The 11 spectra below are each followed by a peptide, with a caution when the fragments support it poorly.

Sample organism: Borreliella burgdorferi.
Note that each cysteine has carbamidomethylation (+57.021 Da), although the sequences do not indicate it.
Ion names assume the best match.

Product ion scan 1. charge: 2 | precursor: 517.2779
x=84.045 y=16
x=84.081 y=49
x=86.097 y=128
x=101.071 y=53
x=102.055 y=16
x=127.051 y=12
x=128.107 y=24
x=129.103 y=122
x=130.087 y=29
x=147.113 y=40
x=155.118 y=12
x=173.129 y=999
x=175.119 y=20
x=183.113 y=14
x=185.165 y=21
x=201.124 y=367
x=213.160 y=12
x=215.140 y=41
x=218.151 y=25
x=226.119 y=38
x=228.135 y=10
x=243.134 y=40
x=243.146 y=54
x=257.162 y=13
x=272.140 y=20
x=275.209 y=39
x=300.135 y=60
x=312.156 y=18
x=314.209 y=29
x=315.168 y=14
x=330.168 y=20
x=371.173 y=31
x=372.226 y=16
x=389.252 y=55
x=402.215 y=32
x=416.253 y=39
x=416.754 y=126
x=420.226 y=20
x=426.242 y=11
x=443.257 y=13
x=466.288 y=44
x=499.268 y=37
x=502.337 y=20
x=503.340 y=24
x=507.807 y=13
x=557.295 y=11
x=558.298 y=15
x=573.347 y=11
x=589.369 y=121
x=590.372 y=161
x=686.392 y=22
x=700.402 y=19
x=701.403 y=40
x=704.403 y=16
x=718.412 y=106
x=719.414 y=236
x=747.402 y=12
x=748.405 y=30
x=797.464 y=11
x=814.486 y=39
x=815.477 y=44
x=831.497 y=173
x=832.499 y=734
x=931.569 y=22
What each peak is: [(173.13, "a2"), (201.12, "b2"), (86.10, "imm(L/I)"), (129.10, "y1-H2O"), (718.41, "y6"), (389.25, "y3"), (243.15, "int. NK"), (84.08, "imm(K-NH3)"), (147.11, "y1"), (275.21, "y2"), (130.09, "y1-NH3"), (330.17, "int. TDL"), (502.34, "y4"), (700.40, "y6-H2O"), (312.16, "int. TDL-H2O"), (372.23, "y3-NH3"), (183.11, "b2-H2O"), (228.14, "int. LN")]
Leading candidate: LSN[Deamidated]TDLNKK - high; or LSNTDLNKK with an M+1 precursor - very low
Deamidation and a 13C precursor both add about 1 Da.
Mods: deamidation on N3
Chemical formula: C43H76N12O17
Matched intensity: 45%

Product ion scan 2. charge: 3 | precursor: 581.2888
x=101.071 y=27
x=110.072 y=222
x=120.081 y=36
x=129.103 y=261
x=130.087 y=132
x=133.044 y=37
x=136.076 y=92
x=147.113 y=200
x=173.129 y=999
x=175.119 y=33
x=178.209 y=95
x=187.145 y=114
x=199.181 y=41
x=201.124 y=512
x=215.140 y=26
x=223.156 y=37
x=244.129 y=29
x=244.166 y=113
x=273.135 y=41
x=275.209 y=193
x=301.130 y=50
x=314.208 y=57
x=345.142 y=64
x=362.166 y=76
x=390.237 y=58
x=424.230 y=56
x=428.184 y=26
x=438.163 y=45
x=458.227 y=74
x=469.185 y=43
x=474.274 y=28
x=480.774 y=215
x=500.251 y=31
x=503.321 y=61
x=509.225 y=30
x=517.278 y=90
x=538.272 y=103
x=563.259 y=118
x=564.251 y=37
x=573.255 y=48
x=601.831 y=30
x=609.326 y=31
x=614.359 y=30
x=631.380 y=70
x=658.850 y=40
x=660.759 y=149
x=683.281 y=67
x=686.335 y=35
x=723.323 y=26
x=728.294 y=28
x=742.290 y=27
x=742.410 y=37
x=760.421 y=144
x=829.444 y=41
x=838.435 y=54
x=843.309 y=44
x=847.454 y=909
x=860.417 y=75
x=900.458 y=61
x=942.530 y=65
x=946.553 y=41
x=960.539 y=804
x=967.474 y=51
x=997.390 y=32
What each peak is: -
Leading candidate: not identified

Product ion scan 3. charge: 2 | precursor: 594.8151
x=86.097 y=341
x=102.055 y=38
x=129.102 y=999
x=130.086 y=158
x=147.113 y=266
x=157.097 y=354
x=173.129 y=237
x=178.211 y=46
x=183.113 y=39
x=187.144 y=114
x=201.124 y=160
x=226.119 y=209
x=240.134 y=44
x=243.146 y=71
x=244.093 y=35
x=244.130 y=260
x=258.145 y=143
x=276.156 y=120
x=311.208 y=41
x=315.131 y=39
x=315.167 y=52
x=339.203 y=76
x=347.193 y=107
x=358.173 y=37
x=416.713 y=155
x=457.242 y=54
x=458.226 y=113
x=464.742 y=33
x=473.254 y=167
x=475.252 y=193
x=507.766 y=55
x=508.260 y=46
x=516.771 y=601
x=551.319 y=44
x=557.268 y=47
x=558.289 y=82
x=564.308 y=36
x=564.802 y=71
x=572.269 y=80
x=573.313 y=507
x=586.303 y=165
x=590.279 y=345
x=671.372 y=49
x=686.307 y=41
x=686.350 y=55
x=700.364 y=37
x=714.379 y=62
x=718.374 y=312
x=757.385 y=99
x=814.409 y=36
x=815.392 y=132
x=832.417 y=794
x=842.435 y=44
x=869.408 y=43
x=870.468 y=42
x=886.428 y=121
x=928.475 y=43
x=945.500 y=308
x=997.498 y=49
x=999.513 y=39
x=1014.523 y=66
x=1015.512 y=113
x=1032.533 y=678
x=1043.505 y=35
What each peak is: [(129.10, "y1-H2O"), (832.42, "y7"), (1032.53, "y9"), (516.77, "y9(2+)"), (590.28, "y5"), (86.10, "imm(L/I)"), (718.37, "y6"), (945.50, "y8"), (147.11, "y1"), (244.13, "int. KD"), (173.13, "int. SL-CO"), (475.25, "y4"), (473.25, "y8(2+)"), (201.12, "int. SL"), (130.09, "y1-NH3"), (416.71, "y7(2+)"), (258.15, "y2-H2O"), (815.39, "y7-NH3"), (276.16, "y2"), (458.23, "y4-NH3"), (1015.51, "y9-NH3"), (347.19, "y3"), (572.27, "y5-H2O"), (243.15, "int. NK"), (1014.52, "y9-H2O"), (507.77, "y9-H2O(2+)"), (457.24, "y4-H2O"), (315.17, "int. SLN"), (508.26, "y9-NH3(2+)"), (928.48, "y8-NH3"), (183.11, "int. SL-H2O"), (315.13, "int. DQA"), (102.06, "imm(E)"), (358.17, "int. NKD"), (700.36, "y6-H2O"), (814.41, "y7-H2O"), (244.09, "int. DQ"), (464.74, "y8-NH3(2+)")]
Leading candidate: [Acetyl]-ISLNKDQAEK with an M+1 precursor - high
Mods: acetylation on the N-terminus
Chemical formula: C50H86N14O19
Matched intensity: 75%

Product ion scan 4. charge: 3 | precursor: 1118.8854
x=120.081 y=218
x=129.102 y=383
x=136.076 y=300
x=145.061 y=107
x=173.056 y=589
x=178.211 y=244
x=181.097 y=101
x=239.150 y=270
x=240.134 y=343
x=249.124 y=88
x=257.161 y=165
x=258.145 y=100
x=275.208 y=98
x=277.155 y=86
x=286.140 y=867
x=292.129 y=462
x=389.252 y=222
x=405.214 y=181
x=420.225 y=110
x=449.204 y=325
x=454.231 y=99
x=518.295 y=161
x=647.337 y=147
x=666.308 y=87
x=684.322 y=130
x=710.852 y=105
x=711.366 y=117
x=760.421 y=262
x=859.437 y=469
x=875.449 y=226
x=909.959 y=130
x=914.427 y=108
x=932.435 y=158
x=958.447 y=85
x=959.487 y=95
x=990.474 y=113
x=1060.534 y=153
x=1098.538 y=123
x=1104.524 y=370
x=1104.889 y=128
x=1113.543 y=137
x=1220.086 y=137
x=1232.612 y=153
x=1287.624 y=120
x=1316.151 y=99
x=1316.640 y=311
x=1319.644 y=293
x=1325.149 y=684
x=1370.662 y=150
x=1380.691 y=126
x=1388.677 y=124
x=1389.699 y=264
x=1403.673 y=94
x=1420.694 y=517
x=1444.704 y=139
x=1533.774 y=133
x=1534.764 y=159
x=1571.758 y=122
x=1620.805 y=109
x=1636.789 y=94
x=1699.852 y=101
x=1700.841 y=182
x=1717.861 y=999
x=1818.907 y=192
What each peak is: -
Leading candidate: not identified

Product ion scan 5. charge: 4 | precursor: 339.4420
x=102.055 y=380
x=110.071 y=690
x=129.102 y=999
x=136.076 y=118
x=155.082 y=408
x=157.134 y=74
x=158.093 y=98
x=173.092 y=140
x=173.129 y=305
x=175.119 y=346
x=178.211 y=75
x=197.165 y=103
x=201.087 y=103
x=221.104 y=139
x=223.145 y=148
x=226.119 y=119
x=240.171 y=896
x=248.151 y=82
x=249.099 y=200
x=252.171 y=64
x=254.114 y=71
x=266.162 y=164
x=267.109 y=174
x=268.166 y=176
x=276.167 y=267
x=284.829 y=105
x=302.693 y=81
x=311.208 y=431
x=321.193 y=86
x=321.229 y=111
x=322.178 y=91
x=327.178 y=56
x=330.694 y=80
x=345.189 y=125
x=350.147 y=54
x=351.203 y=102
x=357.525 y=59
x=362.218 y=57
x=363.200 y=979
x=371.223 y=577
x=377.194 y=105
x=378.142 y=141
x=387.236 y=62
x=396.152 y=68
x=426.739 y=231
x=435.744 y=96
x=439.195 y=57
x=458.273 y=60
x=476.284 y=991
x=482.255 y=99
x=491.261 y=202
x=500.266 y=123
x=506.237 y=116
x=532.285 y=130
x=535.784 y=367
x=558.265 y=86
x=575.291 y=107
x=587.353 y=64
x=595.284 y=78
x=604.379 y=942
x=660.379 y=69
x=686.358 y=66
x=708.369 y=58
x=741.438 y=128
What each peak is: -
Leading candidate: unassigned

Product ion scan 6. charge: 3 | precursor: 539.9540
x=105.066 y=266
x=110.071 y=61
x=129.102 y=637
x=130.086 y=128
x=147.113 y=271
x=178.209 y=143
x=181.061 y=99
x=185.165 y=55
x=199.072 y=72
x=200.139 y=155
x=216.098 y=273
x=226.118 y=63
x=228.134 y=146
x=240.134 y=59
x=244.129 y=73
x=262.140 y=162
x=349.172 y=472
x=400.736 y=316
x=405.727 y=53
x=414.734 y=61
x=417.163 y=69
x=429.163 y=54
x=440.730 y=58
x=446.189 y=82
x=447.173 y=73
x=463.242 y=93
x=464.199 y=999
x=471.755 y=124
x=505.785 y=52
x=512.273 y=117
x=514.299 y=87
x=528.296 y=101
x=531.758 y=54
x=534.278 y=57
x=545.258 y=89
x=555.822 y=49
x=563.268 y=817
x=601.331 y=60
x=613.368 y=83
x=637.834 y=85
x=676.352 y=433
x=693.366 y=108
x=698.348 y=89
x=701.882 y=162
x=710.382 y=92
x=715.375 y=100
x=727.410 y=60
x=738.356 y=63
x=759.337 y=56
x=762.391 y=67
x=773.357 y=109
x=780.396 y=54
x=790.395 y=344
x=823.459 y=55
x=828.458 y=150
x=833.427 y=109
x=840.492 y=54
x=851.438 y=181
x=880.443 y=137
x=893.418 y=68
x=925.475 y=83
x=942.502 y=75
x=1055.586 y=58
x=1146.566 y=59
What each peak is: [(464.20, "y4"), (563.27, "y5"), (129.10, "y1-H2O"), (349.17, "y3"), (676.35, "y6"), (790.40, "y7"), (216.10, "b2"), (147.11, "y1"), (701.88, "y12(2+)"), (262.14, "y2"), (828.46, "b7"), (228.13, "b4-NH3(2+)"), (130.09, "y1-NH3"), (471.76, "b8(2+)"), (693.37, "y12-NH3(2+)"), (528.30, "b9(2+)"), (715.38, "b6"), (463.24, "b8-NH3(2+)"), (698.35, "b6-NH3"), (545.26, "y5-H2O"), (514.30, "int. QKKE"), (637.83, "y11(2+)"), (925.48, "b8-NH3"), (446.19, "y4-H2O"), (942.50, "b8"), (244.13, "y2-H2O"), (447.17, "y4-NH3"), (199.07, "b2-NH3"), (417.16, "int. VN[Deamidated]SD"), (414.73, "b7(2+)"), (601.33, "b5"), (1146.57, "y10"), (1055.59, "b9"), (534.28, "p-NH3(3+)"), (405.73, "b7-H2O(2+)")]
Leading candidate: SQKKENLNLVN[Deamidated]SDK - very high
Mods: deamidation on N11
Chemical formula: C67H116N20O26
Matched intensity: 71%

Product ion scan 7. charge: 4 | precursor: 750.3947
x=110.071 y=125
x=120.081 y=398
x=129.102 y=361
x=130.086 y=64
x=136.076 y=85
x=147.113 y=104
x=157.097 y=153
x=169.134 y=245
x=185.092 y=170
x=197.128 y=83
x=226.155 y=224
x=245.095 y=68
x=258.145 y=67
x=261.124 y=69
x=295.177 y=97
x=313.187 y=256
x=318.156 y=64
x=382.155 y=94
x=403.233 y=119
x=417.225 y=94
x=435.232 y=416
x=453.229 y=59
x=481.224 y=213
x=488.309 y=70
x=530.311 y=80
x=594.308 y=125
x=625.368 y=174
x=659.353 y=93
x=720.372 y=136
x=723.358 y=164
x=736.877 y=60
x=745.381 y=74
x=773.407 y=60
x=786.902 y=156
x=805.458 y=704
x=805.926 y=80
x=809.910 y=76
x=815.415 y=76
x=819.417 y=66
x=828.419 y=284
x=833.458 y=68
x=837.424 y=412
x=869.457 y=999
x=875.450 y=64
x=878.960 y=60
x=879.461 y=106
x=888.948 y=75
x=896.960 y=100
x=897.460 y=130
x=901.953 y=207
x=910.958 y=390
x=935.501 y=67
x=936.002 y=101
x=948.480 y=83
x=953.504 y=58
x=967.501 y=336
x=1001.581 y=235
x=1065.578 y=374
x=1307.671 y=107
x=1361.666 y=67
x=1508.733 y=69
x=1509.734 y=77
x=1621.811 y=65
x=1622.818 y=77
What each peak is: [(869.46, "y7"), (805.46, "a7"), (435.23, "y7(2+)"), (837.42, "b14(2+)"), (120.08, "imm(F)"), (910.96, "b15(2+)"), (1065.58, "y9"), (129.10, "y1-H2O"), (967.50, "b16(2+)"), (828.42, "b14-H2O(2+)"), (313.19, "b3"), (169.13, "int. PV-CO"), (1001.58, "y9-CH4SO"), (226.16, "int. PK"), (481.22, "int. VPM[Oxidation]H"), (901.95, "b15-H2O(2+)"), (625.37, "y5"), (185.09, "b2"), (723.36, "int. PM[Oxidation]HVIE"), (786.90, "b13(2+)"), (157.10, "b3(2+)"), (720.37, "b6"), (594.31, "int. PM[Oxidation]HVI"), (110.07, "imm(H)"), (403.23, "y7-CH4SO(2+)"), (1307.67, "b11"), (147.11, "y1"), (295.18, "b3-H2O"), (382.16, "int. PM[Oxidation]H"), (136.08, "imm(Y)"), (948.48, "b8"), (197.13, "int. PV"), (488.31, "y4"), (261.12, "int. PY"), (833.46, "b7"), (245.10, "int. PM[Oxidation]"), (258.15, "y2-H2O"), (130.09, "y1-NH3")]
Leading candidate: SPKPYFLDM[Oxidation]LVHQTFIPVPM[Oxidation]HVIEK - very high
Mods: oxidation on M9 and oxidation on M20
Chemical formula: C141H216N32O36S2
Matched intensity: 81%

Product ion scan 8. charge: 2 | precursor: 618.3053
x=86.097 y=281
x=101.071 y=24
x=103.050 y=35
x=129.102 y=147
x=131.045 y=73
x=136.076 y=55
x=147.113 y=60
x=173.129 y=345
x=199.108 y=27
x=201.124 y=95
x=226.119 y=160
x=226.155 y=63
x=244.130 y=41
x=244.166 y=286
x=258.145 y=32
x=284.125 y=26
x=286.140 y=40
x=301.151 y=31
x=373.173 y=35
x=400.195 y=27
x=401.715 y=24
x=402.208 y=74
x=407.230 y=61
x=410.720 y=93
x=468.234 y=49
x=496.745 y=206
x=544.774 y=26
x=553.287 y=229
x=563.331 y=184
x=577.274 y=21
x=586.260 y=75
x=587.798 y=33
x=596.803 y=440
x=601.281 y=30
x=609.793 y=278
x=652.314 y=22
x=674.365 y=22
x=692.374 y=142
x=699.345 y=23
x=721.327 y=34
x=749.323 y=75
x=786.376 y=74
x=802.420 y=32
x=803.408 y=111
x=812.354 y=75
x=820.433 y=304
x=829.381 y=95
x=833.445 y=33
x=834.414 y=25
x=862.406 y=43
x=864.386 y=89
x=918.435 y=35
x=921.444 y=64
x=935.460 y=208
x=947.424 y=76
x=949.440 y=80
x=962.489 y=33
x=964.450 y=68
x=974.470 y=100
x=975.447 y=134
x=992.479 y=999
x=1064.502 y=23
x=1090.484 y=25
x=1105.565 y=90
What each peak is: [(992.48, "y8"), (820.43, "y6"), (244.17, "y2"), (86.10, "imm(L/I)"), (553.29, "y9(2+)"), (935.46, "y7"), (496.75, "y8(2+)"), (563.33, "y4"), (129.10, "y1-H2O"), (692.37, "y5"), (975.45, "y8-NH3"), (803.41, "y6-NH3"), (974.47, "y8-H2O"), (410.72, "y6(2+)"), (1105.57, "y9"), (402.21, "y6-NH3(2+)"), (226.16, "y2-H2O"), (407.23, "y3"), (147.11, "y1"), (136.08, "imm(Y)"), (468.23, "y7(2+)"), (286.14, "int. LGD"), (918.44, "y7-NH3"), (802.42, "y6-H2O"), (101.07, "imm(Q)"), (401.72, "y6-H2O(2+)"), (674.37, "y5-H2O"), (577.27, "int. QERY")]
Leading candidate: [Acetyl]-SLGDQERYPK with an M+1 precursor - very high
Mods: acetylation on the N-terminus
Chemical formula: C53H83N15O19
Matched intensity: 60%

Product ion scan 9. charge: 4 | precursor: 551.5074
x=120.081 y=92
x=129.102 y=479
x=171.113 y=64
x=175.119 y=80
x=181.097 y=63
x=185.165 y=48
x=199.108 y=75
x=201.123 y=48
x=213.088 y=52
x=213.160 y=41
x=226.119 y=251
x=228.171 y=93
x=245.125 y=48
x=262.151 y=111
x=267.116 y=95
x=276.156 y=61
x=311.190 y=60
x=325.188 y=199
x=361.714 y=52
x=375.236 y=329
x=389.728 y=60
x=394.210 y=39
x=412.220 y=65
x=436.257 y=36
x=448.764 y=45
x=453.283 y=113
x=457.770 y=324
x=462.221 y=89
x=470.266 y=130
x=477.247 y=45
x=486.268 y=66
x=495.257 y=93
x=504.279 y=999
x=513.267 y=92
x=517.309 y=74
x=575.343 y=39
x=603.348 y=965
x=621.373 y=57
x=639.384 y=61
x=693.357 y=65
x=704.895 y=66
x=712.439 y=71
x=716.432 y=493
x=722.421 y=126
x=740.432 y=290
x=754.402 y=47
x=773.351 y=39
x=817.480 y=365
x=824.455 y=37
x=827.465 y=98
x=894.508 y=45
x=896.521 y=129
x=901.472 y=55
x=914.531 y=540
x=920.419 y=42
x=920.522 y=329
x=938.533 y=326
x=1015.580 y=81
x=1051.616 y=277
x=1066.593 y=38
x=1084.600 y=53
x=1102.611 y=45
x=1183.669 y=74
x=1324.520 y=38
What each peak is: -
Leading candidate: no confident match

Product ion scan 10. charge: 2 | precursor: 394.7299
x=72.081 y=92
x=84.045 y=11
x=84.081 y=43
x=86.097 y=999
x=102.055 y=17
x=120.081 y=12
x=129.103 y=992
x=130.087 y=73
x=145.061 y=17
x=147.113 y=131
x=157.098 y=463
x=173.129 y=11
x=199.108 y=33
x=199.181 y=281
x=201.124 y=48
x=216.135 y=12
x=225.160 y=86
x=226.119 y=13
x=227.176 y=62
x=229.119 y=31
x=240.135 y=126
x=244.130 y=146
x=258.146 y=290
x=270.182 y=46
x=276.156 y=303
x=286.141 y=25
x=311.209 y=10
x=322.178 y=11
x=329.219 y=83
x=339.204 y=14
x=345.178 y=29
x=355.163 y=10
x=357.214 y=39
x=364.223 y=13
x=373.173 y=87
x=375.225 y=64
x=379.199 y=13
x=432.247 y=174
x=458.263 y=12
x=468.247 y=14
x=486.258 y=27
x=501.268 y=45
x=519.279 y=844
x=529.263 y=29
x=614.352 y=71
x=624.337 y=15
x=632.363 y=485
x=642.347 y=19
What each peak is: [(86.10, "imm(L/I)"), (129.10, "y1-H2O"), (258.15, "b2"), (432.25, "y4"), (147.11, "y1"), (240.14, "b2-H2O"), (72.08, "imm(V)"), (329.22, "a3"), (130.09, "y1-NH3"), (614.35, "a6"), (375.23, "y3"), (501.27, "a5"), (84.08, "imm(K-NH3)"), (357.21, "b3"), (199.11, "b4-NH3(2+)"), (529.26, "b5"), (286.14, "int. EVG"), (642.35, "b6"), (102.06, "imm(E)"), (624.34, "b6-H2O"), (339.20, "b3-H2O"), (84.05, "imm(E-H2O)")]
Leading candidate: KEVGN[Deamidated]LK - very high
Mods: deamidation on N5
Chemical formula: C34H61N9O12
Matched intensity: 52%

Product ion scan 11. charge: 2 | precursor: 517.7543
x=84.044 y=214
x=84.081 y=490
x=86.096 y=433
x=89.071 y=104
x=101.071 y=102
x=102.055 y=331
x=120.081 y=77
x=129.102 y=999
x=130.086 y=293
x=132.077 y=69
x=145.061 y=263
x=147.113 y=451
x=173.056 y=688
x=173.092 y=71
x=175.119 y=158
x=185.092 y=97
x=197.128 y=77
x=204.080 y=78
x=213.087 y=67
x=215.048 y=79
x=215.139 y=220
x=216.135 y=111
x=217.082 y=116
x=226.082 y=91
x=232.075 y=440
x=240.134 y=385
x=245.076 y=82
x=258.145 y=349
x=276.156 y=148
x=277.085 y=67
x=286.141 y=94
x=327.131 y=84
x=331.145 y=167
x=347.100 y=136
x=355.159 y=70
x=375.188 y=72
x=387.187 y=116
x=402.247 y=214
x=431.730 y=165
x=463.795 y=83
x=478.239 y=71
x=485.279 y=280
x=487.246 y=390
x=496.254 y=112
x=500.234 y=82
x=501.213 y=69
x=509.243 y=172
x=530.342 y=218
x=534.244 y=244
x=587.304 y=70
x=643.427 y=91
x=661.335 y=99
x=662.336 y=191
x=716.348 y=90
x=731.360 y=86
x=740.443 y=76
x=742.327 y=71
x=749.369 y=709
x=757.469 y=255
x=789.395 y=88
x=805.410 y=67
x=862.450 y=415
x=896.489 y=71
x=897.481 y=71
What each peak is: [(129.10, "y1-H2O"), (749.37, "y6"), (84.08, "imm(K-NH3)"), (147.11, "y1"), (86.10, "imm(L/I)"), (862.45, "y7"), (258.15, "y2-H2O"), (102.06, "imm(E)"), (130.09, "y1-NH3"), (534.24, "y4"), (84.04, "imm(E-H2O)"), (662.34, "y5"), (431.73, "y7(2+)"), (276.16, "y2"), (387.19, "y3-H2O"), (731.36, "y6-H2O"), (375.19, "y6(2+)")]
Leading candidate: [Acetyl]-ELSKEEEK with an M+1 precursor - high
Mods: acetylation on the N-terminus
Chemical formula: C43H72N10O19
Matched intensity: 46%